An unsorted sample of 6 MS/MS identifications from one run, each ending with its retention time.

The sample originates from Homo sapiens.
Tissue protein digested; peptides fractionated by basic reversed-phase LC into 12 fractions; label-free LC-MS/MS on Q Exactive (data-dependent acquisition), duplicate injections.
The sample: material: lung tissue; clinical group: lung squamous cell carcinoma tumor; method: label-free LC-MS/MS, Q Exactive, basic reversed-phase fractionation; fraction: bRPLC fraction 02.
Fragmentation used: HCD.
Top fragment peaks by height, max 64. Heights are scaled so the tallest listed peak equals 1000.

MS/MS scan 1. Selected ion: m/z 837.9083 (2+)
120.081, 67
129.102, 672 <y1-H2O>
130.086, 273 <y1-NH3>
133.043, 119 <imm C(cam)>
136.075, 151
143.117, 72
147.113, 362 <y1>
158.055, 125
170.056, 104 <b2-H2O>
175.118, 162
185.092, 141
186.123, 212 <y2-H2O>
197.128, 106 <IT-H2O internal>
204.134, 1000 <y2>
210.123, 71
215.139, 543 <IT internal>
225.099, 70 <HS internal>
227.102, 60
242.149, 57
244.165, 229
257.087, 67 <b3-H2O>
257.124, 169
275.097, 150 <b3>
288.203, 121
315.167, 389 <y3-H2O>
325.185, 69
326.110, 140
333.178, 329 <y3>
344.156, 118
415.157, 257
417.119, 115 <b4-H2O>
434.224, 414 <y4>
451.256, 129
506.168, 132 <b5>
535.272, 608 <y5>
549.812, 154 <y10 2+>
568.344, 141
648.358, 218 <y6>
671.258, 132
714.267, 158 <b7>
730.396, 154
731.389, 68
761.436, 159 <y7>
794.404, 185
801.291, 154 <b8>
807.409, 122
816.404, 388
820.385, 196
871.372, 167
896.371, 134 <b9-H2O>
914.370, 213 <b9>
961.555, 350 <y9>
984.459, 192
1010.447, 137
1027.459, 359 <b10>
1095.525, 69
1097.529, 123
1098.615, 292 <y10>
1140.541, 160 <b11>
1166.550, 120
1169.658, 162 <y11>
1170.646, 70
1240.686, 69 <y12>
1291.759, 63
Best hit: (+43.01)-SGSC(+57.02)AAHSLLITTEGK
Assignment confidence: 99%
Alternative assignments: none in contention
RT: 27.6 min

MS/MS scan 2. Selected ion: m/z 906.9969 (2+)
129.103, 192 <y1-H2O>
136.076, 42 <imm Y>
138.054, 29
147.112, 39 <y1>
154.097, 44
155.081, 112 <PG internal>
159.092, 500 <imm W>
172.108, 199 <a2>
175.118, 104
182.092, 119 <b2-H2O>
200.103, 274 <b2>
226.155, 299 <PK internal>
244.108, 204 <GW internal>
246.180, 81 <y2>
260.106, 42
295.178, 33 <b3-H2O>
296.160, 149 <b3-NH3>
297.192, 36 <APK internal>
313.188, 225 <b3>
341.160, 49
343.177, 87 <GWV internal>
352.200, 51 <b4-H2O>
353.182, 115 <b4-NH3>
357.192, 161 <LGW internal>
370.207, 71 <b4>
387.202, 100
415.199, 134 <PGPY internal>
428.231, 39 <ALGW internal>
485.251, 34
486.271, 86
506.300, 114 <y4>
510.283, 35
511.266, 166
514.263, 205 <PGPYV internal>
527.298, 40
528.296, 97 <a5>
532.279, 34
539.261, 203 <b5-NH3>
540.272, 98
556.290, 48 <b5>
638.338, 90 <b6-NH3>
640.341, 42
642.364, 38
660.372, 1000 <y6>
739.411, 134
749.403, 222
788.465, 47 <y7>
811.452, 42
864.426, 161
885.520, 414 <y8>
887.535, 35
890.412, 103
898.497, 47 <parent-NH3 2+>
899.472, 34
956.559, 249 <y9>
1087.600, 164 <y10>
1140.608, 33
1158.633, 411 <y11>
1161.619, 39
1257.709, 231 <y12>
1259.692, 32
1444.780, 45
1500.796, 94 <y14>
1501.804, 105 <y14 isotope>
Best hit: QALGWVAMAPKPGPYVK
Assignment confidence: 99%
Alternative assignments: none in contention
RT: 35.1 min

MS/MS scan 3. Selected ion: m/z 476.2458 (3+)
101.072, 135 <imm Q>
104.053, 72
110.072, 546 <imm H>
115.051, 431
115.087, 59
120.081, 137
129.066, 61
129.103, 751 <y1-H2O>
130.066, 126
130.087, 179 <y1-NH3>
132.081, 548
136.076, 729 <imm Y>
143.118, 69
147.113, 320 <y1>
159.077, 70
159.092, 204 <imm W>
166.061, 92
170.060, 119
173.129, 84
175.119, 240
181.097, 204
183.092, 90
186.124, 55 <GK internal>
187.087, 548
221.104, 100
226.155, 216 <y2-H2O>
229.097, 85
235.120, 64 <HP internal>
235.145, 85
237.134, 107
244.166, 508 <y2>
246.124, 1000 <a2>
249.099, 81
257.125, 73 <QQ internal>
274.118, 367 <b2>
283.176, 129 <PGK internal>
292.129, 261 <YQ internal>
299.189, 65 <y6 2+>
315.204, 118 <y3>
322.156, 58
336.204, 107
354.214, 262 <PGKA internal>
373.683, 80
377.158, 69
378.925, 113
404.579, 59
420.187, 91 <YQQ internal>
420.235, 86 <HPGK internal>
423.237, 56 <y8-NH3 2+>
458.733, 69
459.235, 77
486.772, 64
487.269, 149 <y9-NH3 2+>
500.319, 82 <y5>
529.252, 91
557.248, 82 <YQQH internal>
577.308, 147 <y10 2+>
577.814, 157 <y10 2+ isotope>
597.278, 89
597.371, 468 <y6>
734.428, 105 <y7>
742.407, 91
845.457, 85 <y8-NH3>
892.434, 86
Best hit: SWYQQHPGKAPK
Assignment confidence: 99%
Alternative assignments: none in contention
RT: 17.1 min

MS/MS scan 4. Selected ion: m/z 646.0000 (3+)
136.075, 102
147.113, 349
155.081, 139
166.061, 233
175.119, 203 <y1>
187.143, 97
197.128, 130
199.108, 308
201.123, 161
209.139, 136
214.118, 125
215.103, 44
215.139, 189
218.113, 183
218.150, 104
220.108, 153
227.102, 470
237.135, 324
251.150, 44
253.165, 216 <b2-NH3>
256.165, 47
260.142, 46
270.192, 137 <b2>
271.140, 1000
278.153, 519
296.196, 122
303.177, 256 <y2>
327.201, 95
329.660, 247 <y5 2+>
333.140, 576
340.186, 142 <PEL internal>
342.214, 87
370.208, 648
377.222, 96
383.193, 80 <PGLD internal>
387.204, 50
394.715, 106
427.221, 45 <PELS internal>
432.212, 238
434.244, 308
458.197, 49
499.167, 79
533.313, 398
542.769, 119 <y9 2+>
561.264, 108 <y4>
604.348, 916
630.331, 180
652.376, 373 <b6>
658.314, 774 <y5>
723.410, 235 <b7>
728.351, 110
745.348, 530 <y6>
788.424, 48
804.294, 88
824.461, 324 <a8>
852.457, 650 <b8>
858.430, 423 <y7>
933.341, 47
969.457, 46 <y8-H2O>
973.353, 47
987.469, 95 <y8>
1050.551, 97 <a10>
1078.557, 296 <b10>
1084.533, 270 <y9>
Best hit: LRPGLDAEPELSPEEQR
Assignment confidence: 99%
Alternative assignments: none in contention
RT: 21.8 min

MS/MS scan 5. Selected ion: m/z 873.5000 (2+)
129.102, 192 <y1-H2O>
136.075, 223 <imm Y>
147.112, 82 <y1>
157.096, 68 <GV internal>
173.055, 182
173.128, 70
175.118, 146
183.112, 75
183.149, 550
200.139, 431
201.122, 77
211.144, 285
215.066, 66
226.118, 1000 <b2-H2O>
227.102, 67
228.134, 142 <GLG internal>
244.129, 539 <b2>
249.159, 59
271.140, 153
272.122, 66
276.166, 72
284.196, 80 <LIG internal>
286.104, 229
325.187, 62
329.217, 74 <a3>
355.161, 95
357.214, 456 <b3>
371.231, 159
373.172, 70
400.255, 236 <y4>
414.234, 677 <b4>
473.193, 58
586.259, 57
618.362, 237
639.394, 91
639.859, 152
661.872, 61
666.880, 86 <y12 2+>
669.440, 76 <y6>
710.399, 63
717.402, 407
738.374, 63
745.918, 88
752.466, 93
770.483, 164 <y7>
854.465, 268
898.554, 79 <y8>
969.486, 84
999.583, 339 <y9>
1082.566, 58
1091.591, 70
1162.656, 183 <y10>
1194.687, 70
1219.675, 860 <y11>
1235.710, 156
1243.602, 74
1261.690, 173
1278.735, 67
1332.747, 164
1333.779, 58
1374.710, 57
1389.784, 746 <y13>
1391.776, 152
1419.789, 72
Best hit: (+43.01)-SLIGLGYTQTLRPGVK
Assignment confidence: 99%
Alternative assignments: none in contention
RT: 45.1 min

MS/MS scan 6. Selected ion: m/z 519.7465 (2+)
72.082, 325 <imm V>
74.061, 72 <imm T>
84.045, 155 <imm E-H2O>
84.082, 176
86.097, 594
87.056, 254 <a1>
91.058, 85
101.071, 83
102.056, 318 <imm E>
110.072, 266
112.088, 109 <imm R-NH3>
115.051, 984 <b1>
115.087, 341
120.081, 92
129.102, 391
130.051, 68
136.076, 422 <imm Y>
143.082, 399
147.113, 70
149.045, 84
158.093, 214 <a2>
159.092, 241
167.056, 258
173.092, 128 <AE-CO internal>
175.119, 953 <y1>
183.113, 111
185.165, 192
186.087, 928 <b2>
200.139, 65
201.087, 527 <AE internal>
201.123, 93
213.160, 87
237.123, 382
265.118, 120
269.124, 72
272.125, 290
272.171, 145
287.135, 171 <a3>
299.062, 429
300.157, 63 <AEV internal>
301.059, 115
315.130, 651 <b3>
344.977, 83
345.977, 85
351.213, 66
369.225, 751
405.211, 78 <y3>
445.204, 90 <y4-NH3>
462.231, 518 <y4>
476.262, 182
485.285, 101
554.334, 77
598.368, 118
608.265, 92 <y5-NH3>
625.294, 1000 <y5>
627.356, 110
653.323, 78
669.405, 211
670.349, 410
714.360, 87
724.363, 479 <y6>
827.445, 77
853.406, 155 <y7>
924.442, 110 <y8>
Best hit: (+43.01)-AAEVYGTER
Assignment confidence: 99%
Alternative assignments: none in contention
RT: 22.3 min